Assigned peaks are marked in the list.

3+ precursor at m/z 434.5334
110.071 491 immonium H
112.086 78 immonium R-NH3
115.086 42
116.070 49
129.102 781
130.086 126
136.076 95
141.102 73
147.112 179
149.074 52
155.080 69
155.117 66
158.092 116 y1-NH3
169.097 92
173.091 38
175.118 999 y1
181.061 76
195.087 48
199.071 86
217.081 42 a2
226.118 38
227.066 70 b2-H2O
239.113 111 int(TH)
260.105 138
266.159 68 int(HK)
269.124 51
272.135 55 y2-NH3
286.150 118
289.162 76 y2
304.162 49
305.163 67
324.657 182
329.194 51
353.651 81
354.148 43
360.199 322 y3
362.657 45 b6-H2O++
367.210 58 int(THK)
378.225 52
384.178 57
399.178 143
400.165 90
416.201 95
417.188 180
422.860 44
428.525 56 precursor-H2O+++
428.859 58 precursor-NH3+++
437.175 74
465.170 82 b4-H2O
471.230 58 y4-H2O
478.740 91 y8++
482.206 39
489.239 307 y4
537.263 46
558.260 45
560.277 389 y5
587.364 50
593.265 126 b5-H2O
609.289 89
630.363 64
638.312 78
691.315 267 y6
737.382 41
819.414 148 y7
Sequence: EDTHKMAEANR [confident, 99%]
Mods: none; Calculated monoisotopic mass: 1300.5830 Da; Precursor error: -3.5 ppm; Bond coverage: 8 of 10; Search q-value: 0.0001; Order not fixed by the main ion series: E1-T3

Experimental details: Protein cleavage by trypsin. Data were collected with HCD fragmentation on Orbitrap Exploris 480.